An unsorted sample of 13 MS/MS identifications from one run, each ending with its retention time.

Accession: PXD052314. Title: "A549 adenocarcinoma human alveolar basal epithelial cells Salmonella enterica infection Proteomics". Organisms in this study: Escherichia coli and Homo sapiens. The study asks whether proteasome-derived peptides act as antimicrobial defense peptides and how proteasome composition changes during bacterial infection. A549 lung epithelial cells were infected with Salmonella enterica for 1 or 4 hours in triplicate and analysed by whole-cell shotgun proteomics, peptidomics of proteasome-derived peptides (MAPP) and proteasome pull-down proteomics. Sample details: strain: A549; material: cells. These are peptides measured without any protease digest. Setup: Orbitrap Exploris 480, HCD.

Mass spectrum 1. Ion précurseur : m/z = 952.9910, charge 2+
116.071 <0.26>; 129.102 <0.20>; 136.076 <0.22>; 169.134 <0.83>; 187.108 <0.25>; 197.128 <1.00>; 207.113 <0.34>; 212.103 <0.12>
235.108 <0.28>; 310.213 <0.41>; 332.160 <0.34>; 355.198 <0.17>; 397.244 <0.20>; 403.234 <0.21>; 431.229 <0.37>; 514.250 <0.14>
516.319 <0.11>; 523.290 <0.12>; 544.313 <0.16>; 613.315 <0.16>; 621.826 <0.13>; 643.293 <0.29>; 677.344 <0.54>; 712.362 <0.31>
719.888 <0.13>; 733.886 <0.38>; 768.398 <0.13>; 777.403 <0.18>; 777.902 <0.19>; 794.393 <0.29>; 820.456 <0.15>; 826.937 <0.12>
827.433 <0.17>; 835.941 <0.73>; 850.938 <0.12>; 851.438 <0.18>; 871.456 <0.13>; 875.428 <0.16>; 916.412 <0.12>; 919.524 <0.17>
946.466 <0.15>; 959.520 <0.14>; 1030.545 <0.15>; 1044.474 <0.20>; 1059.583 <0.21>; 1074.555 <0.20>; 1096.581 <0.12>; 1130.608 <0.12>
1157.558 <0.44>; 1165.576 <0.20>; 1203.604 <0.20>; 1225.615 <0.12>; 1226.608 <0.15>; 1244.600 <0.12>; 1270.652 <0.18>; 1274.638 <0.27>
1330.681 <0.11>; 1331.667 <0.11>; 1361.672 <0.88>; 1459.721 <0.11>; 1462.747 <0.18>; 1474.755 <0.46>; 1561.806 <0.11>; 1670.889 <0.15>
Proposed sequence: YAPVISAEKAYHEQLSV [very strong, 99%]
Assigned peaks:
m/z 136.076: imm Y
m/z 169.134: internal PV-CO
m/z 187.108: y2-H2O+
m/z 197.128: internal PV
m/z 207.113: a2+
m/z 235.108: b2+
m/z 310.213: internal PVI
m/z 332.160: b3+
m/z 397.244: internal PVIS
m/z 403.234: a4+
m/z 431.229: b4+
m/z 516.319: a5+
m/z 544.313: b5+
m/z 712.362: y6+
m/z 794.393: b14++
m/z 826.937: y15-H2O++
m/z 827.433: y15-NH3++
m/z 835.941: y15++
m/z 850.938: b15++
m/z 851.438: b15++ isotope
m/z 871.456: y16++
m/z 875.428: y7+
m/z 946.466: y8+
m/z 959.520: b9+
m/z 1074.555: y9+
m/z 1203.604: y10+
m/z 1274.638: y11+
m/z 1330.681: b12+
m/z 1361.672: y12+
m/z 1459.721: b13+
m/z 1474.755: y13+
m/z 1670.889: y15+
RT (min): 55.5

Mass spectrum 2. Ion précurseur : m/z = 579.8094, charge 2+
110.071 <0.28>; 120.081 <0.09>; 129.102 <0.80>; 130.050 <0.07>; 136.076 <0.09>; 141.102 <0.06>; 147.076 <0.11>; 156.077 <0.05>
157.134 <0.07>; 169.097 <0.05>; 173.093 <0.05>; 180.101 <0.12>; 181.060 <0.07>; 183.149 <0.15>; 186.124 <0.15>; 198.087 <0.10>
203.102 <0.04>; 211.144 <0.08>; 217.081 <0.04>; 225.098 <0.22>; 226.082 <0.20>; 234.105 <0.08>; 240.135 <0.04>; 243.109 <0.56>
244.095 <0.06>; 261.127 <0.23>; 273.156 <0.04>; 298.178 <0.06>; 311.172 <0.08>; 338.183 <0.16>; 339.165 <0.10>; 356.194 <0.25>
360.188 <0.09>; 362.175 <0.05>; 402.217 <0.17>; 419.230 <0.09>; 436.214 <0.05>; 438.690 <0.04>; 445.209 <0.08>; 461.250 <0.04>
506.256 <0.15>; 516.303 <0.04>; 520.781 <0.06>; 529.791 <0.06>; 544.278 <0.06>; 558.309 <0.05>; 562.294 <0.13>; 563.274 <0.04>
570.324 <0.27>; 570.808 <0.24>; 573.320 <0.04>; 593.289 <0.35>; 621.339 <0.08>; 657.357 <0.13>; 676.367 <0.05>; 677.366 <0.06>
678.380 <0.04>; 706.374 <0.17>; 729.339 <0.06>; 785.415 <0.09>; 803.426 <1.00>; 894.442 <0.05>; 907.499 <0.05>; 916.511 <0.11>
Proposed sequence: QNLPLSSGKSQ [very strong, 99%]
Assigned peaks:
m/z 130.050: y1-NH3+
m/z 147.076: y1+
m/z 183.149: internal LP-CO
m/z 186.124: internal GK
m/z 211.144: internal LP
m/z 217.081: y2-NH3+
m/z 225.098: b2-H2O+
m/z 226.082: b2-NH3+
m/z 234.105: y2+
m/z 243.109: b2+
m/z 273.156: internal SGK
m/z 298.178: internal PLS
m/z 338.183: b3-H2O+
m/z 339.165: b3-NH3+
m/z 356.194: b3+
m/z 360.188: internal SSGK
m/z 402.217: y8++
m/z 419.230: y4+
m/z 506.256: y5+
m/z 570.324: internal PLSSGK
m/z 570.808: precursor-H2O++
m/z 593.289: y6+
m/z 706.374: y7+
m/z 785.415: y8-H2O+
m/z 803.426: y8+
m/z 907.499: b9-H2O+
m/z 916.511: y9+
RT (min): 28.0

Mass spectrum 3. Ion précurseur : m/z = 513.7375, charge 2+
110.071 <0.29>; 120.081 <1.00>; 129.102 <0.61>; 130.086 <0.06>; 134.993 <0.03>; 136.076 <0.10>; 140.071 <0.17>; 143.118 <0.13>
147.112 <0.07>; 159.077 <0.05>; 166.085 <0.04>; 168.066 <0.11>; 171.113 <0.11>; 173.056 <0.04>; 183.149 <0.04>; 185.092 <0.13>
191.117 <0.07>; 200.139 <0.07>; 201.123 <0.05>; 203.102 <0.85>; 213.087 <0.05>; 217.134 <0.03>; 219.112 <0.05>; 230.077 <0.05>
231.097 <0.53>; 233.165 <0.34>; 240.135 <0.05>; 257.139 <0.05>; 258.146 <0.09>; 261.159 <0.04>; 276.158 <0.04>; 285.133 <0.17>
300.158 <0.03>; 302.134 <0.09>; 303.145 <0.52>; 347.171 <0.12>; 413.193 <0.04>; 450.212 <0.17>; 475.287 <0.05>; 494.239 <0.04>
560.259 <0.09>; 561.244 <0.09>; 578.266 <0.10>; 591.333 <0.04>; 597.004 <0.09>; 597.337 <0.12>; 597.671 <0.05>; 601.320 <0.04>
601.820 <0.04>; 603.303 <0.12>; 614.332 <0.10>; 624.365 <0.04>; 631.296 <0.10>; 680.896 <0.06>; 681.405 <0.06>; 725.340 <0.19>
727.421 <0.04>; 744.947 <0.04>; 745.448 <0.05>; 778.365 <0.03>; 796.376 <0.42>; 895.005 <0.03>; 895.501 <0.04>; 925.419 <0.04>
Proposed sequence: TEAFQFHF [very strong, 99%]
Assigned peaks:
m/z 110.071: imm H
m/z 120.081: imm F
m/z 166.085: y1+
m/z 191.117: internal AF-CO
m/z 203.102: a2+
m/z 213.087: b2-H2O+
m/z 219.112: internal AF
m/z 231.097: b2+
m/z 285.133: y2-H2O+
m/z 302.134: b3+
m/z 303.145: y2+
m/z 347.171: internal AFQ
m/z 413.193: internal QFH
m/z 450.212: y3+
m/z 494.239: internal AFQF
m/z 560.259: y4-H2O+
m/z 561.244: y4-NH3+
m/z 578.266: y4+
m/z 725.340: y5+
m/z 796.376: y6+
m/z 925.419: y7+
RT (min): 69.4

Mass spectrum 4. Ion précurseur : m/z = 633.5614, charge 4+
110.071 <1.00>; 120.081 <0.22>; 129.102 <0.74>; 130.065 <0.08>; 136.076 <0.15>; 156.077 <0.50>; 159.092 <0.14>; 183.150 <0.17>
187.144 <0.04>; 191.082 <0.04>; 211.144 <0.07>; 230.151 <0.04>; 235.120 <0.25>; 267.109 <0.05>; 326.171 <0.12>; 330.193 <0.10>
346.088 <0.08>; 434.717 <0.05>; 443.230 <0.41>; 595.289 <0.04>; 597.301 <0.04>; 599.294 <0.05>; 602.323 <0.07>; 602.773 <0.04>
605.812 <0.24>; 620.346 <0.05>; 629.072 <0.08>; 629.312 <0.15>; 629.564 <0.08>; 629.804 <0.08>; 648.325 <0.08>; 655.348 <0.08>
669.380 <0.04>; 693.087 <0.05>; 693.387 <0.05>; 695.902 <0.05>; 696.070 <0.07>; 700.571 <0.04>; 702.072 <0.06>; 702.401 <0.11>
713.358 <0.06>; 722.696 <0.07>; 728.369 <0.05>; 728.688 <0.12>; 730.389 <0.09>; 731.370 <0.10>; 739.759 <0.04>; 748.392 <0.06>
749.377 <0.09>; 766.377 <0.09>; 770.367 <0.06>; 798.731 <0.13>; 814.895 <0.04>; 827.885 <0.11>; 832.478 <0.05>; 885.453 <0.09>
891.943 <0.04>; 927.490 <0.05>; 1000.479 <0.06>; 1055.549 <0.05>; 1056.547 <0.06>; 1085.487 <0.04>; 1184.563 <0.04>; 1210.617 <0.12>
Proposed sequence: HPLGGWTKDDDVPLDWRMKQH [very strong, 99%]
Assigned peaks:
m/z 110.071: imm H
m/z 156.077: y1+
m/z 159.092: imm W
m/z 183.150: internal PL-CO
m/z 211.144: internal PL
m/z 230.151: internal TK
m/z 235.120: b2+
m/z 267.109: y2-NH3+
m/z 326.171: internal PLD
m/z 330.193: b3-H2O+
m/z 346.088: internal DDD
m/z 434.717: y6-NH3++
m/z 443.230: y6++
m/z 597.301: y9-NH3++
m/z 599.294: y20++++
m/z 602.323: internal WRMK
m/z 602.773: b11-H2O++
m/z 605.812: y9++
m/z 629.312: precursor-NH3++++
m/z 629.564: precursor-NH3++++ isotope
m/z 648.325: b6+
m/z 655.348: y10++
m/z 728.688: y18+++
m/z 731.370: b7-H2O+
m/z 749.377: b7+
m/z 766.377: b14++
m/z 770.367: y12++
m/z 798.731: y20+++
m/z 814.895: b15-H2O++
m/z 827.885: y13++
m/z 885.453: y6+
m/z 891.943: y14++
m/z 1000.479: y7+
m/z 1210.617: y9+
RT (min): 52.2

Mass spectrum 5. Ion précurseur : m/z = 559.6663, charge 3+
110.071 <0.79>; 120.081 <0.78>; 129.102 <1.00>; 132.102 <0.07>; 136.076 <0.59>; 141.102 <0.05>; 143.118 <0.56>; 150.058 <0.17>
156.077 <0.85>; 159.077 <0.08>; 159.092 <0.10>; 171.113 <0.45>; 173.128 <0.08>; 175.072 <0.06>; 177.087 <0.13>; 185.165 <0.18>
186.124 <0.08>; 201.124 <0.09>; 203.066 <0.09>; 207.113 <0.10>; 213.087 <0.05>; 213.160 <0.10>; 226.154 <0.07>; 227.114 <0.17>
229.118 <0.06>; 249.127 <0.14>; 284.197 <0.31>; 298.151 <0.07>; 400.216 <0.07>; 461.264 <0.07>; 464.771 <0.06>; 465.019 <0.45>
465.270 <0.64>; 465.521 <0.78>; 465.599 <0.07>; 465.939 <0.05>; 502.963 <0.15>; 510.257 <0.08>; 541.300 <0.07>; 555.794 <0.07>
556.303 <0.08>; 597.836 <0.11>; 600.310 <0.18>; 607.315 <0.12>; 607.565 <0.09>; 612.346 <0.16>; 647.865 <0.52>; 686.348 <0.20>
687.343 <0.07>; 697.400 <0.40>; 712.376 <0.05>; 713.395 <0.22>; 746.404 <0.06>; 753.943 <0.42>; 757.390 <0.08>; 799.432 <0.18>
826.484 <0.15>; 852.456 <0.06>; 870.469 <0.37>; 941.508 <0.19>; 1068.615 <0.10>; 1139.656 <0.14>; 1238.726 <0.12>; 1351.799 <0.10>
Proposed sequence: AVLVALKRAQSELAAH [very strong, 99%]
Assigned peaks:
m/z 110.071: imm H
m/z 143.118: a2+
m/z 156.077: y1+
m/z 171.113: b2+
m/z 227.114: y2+
m/z 284.197: b3+
m/z 298.151: y3+
m/z 465.270: y13+++
m/z 502.963: y14+++
m/z 612.346: y11++
m/z 647.865: y12++
m/z 697.400: y13++
m/z 753.943: y14++
RT (min): 51.1

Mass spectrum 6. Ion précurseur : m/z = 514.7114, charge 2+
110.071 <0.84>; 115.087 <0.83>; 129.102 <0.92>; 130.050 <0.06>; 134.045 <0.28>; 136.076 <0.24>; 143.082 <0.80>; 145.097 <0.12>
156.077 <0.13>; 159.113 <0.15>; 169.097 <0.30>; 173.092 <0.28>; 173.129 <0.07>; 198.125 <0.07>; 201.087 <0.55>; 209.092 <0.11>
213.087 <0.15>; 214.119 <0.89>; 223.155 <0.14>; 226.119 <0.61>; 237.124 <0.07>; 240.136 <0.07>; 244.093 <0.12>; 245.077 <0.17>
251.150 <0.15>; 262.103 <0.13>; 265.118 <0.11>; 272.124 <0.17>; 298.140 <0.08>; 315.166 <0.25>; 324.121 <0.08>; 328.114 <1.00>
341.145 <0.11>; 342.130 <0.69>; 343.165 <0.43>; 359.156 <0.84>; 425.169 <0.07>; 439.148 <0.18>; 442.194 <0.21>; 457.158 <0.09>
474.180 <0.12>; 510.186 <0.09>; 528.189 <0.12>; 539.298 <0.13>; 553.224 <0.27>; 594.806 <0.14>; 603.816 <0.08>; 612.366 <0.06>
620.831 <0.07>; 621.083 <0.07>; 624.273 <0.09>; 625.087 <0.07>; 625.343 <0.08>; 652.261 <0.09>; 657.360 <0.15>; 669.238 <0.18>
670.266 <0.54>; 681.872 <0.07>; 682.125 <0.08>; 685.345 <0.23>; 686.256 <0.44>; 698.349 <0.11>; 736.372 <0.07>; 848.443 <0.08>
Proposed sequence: AAAEPDDPQD [very strong, 99%]
Assigned peaks:
m/z 115.087: a2+
m/z 134.045: y1+
m/z 143.082: b2+
m/z 173.092: internal AE-CO
m/z 198.125: internal PQ-CO
m/z 201.087: internal AE
m/z 213.087: internal PD
m/z 214.119: b3+
m/z 226.119: internal PQ
m/z 244.093: y2-H2O+
m/z 245.077: y2-NH3+
m/z 262.103: y2+
m/z 272.124: internal AAE
m/z 298.140: internal AEP
m/z 315.166: a4+
m/z 328.114: internal PDD
m/z 341.145: y3-H2O+
m/z 342.130: y3-NH3+
m/z 343.165: b4+
m/z 359.156: y3+
m/z 425.169: internal PDDP
m/z 457.158: y4-NH3+
m/z 474.180: y4+
m/z 553.224: internal PDDPQ
m/z 652.261: b7-H2O+
m/z 669.238: y6-NH3+
m/z 670.266: b7+
m/z 686.256: y6+
RT (min): 16.8

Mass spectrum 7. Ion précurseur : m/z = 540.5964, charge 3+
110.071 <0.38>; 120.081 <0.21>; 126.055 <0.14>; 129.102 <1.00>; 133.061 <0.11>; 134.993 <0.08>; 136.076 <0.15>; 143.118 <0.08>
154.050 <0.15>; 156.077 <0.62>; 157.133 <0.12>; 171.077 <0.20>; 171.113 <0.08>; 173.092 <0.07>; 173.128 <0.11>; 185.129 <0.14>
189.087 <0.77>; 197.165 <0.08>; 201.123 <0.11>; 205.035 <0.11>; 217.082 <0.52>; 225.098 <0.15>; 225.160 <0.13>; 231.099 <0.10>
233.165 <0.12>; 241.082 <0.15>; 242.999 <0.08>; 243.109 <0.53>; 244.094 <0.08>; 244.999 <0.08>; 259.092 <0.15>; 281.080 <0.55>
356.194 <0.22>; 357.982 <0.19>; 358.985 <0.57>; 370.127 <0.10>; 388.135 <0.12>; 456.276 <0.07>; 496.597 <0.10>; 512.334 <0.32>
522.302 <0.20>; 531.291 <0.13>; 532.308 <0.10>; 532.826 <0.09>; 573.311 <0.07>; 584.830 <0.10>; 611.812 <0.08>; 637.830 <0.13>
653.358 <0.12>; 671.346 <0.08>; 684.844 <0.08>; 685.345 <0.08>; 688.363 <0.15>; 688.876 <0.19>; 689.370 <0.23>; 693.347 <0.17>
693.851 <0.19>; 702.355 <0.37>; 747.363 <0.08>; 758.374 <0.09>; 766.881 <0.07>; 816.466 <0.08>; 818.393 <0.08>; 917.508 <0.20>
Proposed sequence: SEEEEVTKGKENQL [very strong, 99%]
Assigned peaks:
m/z 189.087: a2+
m/z 217.082: b2+
m/z 356.194: y3-H2O+
m/z 370.127: internal EEE-H2O
m/z 388.135: internal EEE
m/z 573.311: y10++
m/z 637.830: y11++
m/z 671.346: y6-NH3+
m/z 688.363: y6+
m/z 693.347: y12-H2O++
m/z 693.851: y12-NH3++
m/z 702.355: y12++
m/z 758.374: y13-NH3++
m/z 766.881: y13++
m/z 816.466: y7+
m/z 917.508: y8+
RT (min): 25.5

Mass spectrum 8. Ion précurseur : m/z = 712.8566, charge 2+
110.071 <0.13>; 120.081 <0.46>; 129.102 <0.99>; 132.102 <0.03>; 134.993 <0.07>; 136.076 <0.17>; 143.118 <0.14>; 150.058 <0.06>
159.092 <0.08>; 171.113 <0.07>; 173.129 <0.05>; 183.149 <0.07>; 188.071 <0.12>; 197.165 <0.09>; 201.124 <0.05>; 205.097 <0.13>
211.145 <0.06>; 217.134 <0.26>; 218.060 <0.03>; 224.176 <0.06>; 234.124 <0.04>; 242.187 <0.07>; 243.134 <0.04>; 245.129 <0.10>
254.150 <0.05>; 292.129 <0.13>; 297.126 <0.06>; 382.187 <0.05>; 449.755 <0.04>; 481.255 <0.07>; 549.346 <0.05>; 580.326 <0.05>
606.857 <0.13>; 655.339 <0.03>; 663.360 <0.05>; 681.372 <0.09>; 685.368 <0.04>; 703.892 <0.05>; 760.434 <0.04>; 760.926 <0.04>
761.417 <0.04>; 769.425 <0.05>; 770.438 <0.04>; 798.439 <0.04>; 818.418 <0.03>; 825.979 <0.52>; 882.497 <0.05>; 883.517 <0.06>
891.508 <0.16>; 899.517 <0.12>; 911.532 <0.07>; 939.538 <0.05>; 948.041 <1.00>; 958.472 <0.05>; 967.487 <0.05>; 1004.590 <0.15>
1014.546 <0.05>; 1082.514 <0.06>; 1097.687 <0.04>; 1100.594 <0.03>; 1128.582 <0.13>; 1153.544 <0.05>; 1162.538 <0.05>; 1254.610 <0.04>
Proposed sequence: GLTADARLLCNFM [very strong, 99%]
Assigned peaks:
m/z 120.081: imm F
m/z 143.118: a2+
m/z 150.058: y1+
m/z 171.113: b2+
m/z 254.150: b3-H2O+
m/z 297.126: y2+
m/z 685.368: b7+
m/z 798.439: b8+
m/z 911.532: b9+
m/z 967.487: y8+
m/z 1014.546: b10+
m/z 1082.514: y9+
m/z 1100.594: a11+
m/z 1128.582: b11+
m/z 1153.544: y10+
m/z 1254.610: y11+
RT (min): 87.0

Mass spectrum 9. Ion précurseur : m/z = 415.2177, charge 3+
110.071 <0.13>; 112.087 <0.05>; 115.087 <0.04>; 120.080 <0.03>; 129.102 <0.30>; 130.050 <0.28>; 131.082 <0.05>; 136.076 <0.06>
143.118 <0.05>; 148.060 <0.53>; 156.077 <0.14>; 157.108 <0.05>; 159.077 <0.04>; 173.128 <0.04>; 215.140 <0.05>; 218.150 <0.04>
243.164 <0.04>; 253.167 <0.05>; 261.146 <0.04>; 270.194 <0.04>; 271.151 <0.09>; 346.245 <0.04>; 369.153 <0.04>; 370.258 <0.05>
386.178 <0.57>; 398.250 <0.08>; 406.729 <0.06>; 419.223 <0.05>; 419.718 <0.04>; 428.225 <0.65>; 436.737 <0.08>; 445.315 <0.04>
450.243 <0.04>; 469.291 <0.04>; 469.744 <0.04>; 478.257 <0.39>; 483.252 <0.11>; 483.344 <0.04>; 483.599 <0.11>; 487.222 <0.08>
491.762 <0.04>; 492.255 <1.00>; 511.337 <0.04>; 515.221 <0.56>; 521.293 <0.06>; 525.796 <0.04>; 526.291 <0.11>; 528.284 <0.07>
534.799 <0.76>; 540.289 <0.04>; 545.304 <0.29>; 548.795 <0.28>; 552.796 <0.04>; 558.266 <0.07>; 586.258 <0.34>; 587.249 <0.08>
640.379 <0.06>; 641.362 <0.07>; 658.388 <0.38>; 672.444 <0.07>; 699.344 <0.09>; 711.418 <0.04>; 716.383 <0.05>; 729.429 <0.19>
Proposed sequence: RNDEALRQLE [very strong, 99%]
Assigned peaks:
m/z 112.087: imm R-NH3
m/z 130.050: y1-H2O+
m/z 148.060: y1+
m/z 261.146: y2+
m/z 270.194: internal LR
m/z 271.151: b2+
m/z 369.153: b3-NH3+
m/z 386.178: b3+
m/z 398.250: internal LRQ
m/z 419.223: b7-H2O++
m/z 428.225: b7++
m/z 469.291: internal ALRQ
m/z 483.252: b8-H2O++
m/z 487.222: a4+
m/z 492.255: b8++
m/z 511.337: internal LRQL
m/z 515.221: b4+
m/z 545.304: y4+
m/z 548.795: b9++
m/z 558.266: a5+
m/z 586.258: b5+
m/z 640.379: y5-H2O+
m/z 641.362: y5-NH3+
m/z 658.388: y5+
m/z 699.344: b6+
m/z 711.418: y6-H2O+
m/z 729.429: y6+
RT (min): 29.8

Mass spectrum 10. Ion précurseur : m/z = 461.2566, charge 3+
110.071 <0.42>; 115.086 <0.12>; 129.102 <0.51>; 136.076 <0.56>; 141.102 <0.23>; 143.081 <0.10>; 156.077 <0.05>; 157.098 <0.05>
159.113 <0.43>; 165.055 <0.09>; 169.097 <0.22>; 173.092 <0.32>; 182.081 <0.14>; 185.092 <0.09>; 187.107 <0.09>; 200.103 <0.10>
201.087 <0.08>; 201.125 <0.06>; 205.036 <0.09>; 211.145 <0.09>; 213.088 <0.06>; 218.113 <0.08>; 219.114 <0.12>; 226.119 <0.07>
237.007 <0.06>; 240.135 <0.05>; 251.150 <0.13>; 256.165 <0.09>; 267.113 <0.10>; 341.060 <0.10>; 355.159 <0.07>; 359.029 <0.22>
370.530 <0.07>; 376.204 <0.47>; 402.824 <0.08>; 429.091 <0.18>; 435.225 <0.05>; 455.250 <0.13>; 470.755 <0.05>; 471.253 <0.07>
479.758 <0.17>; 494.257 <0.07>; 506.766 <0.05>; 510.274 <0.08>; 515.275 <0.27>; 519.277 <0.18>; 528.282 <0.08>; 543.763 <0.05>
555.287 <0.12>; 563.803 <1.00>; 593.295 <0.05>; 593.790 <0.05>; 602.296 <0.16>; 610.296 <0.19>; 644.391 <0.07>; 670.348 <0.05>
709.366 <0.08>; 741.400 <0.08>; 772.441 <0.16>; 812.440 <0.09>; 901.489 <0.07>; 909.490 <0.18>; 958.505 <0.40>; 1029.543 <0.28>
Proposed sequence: AAIPAGEQARAKQA [very strong, 99%]
Assigned peaks:
m/z 115.086: a2+
m/z 143.081: b2+
m/z 200.103: y2-H2O+
m/z 201.087: y2-NH3+
m/z 218.113: y2+
m/z 226.119: internal PAG
m/z 256.165: b3+
m/z 355.159: internal PAGE
m/z 376.204: y11+++
m/z 455.250: precursor-H2O+++
m/z 470.755: y9-H2O++
m/z 479.758: y9++
m/z 506.766: y10-NH3++
m/z 515.275: y10++
m/z 555.287: y11-NH3++
m/z 563.803: y11++
m/z 772.441: y7+
m/z 901.489: y8+
m/z 958.505: y9+
m/z 1029.543: y10+
RT (min): 19.3

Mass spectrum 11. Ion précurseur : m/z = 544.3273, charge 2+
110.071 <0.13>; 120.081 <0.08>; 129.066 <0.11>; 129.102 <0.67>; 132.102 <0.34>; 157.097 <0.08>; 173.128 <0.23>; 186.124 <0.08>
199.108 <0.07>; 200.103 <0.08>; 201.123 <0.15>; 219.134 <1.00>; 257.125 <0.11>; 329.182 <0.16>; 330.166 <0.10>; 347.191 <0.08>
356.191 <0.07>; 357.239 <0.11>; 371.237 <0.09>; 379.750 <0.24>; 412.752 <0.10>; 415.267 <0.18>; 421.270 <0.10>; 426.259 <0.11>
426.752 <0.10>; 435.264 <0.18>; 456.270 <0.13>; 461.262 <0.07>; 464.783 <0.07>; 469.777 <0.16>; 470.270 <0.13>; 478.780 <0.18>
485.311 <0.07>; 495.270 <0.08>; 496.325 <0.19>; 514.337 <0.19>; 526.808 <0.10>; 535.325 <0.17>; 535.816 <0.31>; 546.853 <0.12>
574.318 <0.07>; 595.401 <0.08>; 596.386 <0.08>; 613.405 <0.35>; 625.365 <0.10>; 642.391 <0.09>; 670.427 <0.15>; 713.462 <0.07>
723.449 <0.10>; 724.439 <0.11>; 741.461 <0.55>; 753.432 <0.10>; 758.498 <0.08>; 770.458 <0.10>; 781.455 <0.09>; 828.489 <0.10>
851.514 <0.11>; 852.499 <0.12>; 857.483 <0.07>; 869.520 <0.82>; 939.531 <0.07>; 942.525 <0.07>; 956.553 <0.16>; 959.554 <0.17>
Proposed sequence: KGTKVVGAQSL [very strong, 99%]
Assigned peaks:
m/z 129.066: internal GA
m/z 129.102: internal VG-CO
m/z 132.102: y1+
m/z 157.097: internal VG
m/z 186.124: b2+
m/z 200.103: internal AQ
m/z 201.123: y2-H2O+
m/z 219.134: y2+
m/z 257.125: internal GAQ
m/z 329.182: y3-H2O+
m/z 330.166: y3-NH3+
m/z 347.191: y3+
m/z 356.191: internal VGAQ
m/z 371.237: b8++
m/z 415.267: b4+
m/z 426.259: b9-H2O++
m/z 426.752: b9-NH3++
m/z 435.264: b9++
m/z 469.777: b10-H2O++
m/z 470.270: b10-NH3++
m/z 478.780: b10++
m/z 496.325: b5-H2O+
m/z 514.337: b5+
m/z 535.325: precursor-H2O++
m/z 535.816: precursor-NH3++
m/z 574.318: y6+
m/z 613.405: b6+
m/z 670.427: b7+
m/z 723.449: b8-H2O+
m/z 724.439: b8-NH3+
m/z 741.461: b8+
m/z 851.514: b9-H2O+
m/z 852.499: b9-NH3+
m/z 869.520: b9+
m/z 939.531: b10-NH3+
m/z 942.525: y10-NH3+
m/z 956.553: b10+
m/z 959.554: y10+
RT (min): 24.4

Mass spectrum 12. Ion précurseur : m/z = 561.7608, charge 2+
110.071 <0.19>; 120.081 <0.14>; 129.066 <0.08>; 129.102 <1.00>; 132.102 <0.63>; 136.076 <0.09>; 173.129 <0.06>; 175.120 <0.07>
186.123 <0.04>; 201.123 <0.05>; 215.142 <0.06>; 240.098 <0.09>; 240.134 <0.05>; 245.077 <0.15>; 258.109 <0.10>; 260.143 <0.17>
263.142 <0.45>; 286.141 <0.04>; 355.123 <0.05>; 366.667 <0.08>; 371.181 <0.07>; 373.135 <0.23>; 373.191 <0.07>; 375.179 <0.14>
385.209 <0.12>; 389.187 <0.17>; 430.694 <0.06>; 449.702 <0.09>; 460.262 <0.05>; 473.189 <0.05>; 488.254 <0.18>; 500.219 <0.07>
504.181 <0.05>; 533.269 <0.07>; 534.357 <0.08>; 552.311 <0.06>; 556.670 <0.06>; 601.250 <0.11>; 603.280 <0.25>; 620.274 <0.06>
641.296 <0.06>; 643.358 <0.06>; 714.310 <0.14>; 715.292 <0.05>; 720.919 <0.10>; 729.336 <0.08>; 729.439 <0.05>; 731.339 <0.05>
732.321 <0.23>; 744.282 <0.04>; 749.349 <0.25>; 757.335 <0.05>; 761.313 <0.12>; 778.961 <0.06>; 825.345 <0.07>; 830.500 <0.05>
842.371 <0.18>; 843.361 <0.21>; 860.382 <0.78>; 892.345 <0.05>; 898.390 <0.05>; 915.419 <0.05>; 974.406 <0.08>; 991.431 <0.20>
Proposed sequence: MKEVDEQML [very strong, 98%]
Assigned peaks:
m/z 132.102: y1+
m/z 240.098: internal EQ-H2O
m/z 245.077: internal DE
m/z 258.109: internal EQ
m/z 260.143: b2+
m/z 263.142: y2+
m/z 355.123: internal DEQ-H2O
m/z 366.667: b6++
m/z 373.135: internal DEQ
m/z 373.191: y3-H2O+
m/z 389.187: b3+
m/z 430.694: b7++
m/z 460.262: a4+
m/z 473.189: internal EVDE
m/z 488.254: b4+
m/z 603.280: b5+
m/z 714.310: b6-H2O+
m/z 715.292: b6-NH3+
m/z 732.321: b6+
m/z 842.371: b7-H2O+
m/z 843.361: b7-NH3+
m/z 860.382: b7+
m/z 991.431: b8+
RT (min): 42.2

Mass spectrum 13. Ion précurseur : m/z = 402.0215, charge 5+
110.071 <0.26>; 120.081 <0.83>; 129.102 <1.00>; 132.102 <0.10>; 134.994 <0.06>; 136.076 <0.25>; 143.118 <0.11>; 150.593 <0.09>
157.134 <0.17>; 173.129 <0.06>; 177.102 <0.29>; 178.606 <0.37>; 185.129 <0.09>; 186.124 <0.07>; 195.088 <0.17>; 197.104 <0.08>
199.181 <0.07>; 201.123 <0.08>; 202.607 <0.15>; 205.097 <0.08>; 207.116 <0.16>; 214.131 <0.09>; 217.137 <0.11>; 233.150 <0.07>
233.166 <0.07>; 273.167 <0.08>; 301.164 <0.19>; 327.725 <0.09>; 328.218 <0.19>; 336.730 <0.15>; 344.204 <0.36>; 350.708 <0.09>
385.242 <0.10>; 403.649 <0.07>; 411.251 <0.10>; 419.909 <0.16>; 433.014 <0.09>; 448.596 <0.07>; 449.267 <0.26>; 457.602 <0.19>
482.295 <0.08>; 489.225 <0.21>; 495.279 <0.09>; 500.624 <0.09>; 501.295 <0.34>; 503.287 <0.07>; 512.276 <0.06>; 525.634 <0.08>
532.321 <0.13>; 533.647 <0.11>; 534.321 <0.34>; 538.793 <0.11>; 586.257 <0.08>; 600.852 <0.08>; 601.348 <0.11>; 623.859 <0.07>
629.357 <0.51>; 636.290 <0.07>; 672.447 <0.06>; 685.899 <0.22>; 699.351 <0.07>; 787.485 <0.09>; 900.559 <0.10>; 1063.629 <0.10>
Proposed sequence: GRSMGFIGHYLDQKRLK [very strong, 99%]
Assigned peaks:
m/z 110.071: imm H
m/z 120.081: imm F
m/z 129.102: y1-H2O+
m/z 136.076: imm Y
m/z 177.102: internal GF-CO
m/z 195.088: internal GH
m/z 197.104: b2-NH3+
m/z 205.097: internal GF
m/z 214.131: b2+
m/z 273.167: a3+
m/z 301.164: b3+
m/z 328.218: y5-NH3++
m/z 336.730: y5++
m/z 385.242: y6-H2O++
m/z 419.909: y10+++
m/z 457.602: y11+++
m/z 489.225: b5+
m/z 525.634: y13+++
m/z 532.321: y8++
m/z 600.852: y9++
m/z 601.348: y9++ isotope
m/z 629.357: y10++
m/z 636.290: b6+
m/z 672.447: y5+
m/z 685.899: y11++
m/z 787.485: y6+
m/z 900.559: y7+
m/z 1063.629: y8+
RT (min): 44.4